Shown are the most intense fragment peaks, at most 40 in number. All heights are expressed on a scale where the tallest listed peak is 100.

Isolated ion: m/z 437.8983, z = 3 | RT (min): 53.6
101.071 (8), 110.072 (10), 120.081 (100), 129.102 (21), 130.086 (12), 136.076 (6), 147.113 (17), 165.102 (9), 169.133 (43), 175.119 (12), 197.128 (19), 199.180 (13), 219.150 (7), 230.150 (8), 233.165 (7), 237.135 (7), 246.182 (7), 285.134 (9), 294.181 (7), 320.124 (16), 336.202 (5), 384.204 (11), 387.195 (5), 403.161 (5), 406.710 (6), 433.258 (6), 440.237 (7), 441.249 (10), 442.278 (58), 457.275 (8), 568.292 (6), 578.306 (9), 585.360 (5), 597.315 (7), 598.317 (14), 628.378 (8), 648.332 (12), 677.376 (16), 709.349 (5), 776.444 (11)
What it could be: {"(cam)-SLELPFQGAHR": "55%", "none of these": "45%"}
Precursor neutral mass: 1310.673 Da
Peak identities:
175.119  y1
440.237  y4
568.292  y5
406.710  y7^2+
387.195  b3
597.315  b5
230.150  a2
101.071  Q immonium
110.072  H immonium
120.081  F immonium

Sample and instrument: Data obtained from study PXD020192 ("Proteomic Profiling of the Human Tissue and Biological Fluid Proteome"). The sample is from Homo sapiens. Enzymatic digestion was performed using trypsin. Recorded with HCD fragmentation (instrument: Q Exactive HF).